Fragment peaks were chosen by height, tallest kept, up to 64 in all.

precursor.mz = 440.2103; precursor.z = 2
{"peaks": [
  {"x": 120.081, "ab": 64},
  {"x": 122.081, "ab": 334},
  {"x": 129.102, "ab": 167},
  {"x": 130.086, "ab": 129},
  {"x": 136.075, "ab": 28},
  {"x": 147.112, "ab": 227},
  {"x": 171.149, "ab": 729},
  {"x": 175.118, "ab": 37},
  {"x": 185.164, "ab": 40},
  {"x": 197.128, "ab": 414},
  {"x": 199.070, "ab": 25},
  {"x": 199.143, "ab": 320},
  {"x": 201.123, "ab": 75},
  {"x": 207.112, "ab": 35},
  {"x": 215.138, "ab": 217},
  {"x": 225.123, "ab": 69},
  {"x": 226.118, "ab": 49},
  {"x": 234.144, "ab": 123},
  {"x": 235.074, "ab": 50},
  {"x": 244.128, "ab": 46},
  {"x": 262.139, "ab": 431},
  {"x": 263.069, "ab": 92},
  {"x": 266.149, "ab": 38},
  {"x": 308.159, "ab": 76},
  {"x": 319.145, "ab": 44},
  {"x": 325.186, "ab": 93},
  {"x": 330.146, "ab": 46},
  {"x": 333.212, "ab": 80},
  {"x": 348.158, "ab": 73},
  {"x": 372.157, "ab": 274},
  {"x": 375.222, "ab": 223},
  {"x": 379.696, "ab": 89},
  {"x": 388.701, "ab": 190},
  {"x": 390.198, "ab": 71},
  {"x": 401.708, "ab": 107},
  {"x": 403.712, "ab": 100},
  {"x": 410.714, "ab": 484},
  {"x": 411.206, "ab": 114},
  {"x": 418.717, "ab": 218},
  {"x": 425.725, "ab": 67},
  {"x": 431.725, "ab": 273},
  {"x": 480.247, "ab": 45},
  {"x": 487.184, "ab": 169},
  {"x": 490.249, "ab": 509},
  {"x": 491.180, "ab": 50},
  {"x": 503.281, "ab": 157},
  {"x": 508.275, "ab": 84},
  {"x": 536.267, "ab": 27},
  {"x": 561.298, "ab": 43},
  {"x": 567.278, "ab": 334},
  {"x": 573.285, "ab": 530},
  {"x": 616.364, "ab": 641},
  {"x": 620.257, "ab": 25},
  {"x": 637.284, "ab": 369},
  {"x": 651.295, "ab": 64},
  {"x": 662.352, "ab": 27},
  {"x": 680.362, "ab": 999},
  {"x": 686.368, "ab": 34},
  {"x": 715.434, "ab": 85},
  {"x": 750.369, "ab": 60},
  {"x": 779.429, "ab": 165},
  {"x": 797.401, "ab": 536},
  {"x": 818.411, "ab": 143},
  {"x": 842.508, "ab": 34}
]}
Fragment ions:
y(1) 147.112
y(2) 262.139
y(3) 375.222
y(4) 490.249
y(5) 637.284
y(5)++ 319.145
y(6) 750.369
y(1)-H2O 129.102
y(1)-NH3 130.086
y(2)-H2O 244.128
y(5)-CH4SO 573.285
y(5)-NH3 620.257
y(6)-CH4SO 686.368
b(2)-H2O 225.123
b(3)-H2O 372.157
b(4)-H2O 487.184
a(2) 215.138
int. M[Oxidation]DLD 491.180
Peptide: ELM[Oxidation]DLDK
Probability: 99%
Modifications: oxidation on M3
Chemical formula: C36H62N8O15S
Precursor error: +0.6 ppm
Explained intensity: 31%
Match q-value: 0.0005
Neutral mass: 878.406 Da

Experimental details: The sample analysed here came from Arabidopsis thaliana. Soluble leaf proteins immunoprecipitated with anti-YFP µMACS beads; TCA precipitation, microwave trypsin digestion, optional Phoenix cleanup; nanoAcquity C18 90-min gradient, Q Exactive DDA top12 HCD; MaxQuant. The digestion used trypsin. Which instrument? Q Exactive. These are deconvoluted peaks, so an ion of higher charge, the precursor included, can appear at its 1+ m/z.